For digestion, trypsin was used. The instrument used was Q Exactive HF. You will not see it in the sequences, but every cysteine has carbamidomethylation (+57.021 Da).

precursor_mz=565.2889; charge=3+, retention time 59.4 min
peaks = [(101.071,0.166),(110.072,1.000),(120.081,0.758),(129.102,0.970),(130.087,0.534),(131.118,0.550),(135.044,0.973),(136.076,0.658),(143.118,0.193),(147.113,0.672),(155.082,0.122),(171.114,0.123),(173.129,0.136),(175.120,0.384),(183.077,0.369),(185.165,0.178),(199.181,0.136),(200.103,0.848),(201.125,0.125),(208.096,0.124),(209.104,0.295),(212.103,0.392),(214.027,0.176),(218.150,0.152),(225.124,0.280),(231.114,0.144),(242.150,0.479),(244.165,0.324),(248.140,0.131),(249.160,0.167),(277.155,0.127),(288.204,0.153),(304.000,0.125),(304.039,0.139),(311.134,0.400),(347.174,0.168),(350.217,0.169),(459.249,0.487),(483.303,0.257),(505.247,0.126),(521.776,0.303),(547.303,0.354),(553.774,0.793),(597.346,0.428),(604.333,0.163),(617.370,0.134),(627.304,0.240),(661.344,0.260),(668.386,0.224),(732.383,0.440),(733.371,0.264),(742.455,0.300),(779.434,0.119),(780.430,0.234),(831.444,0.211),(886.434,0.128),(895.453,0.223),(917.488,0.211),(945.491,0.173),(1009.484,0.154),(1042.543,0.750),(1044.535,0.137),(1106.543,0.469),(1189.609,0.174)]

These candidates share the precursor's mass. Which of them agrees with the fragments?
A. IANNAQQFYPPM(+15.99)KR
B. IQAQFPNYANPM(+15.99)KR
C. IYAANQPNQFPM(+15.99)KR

Option B. Number of matched b and y ions: 2 for A, 11 for B and 4 for C.

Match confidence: almost certain
Fragment annotation: y1 = 175.120, y4 = 547.303, y5 = 661.344, y6 = 732.383, y7 = 895.453, y8 = 1009.484, y8²⁺ = 505.247, y9 = 1106.543, y9²⁺ = 553.774, y10²⁺ = 627.304, b2 = 242.150, y4-CH4SO = 483.303, y5-CH4SO = 597.346, y6-CH4SO = 668.386, y7-CH4SO = 831.444, y8-CH4SO = 945.491, y9-CH4SO = 1042.543, y9-CH4SO²⁺ = 521.776, y10-CH4SO = 1189.609, b2-NH3 = 225.124, internal-AQF = 347.174, immonium Q = 101.071, immonium F = 120.081, immonium Y = 136.076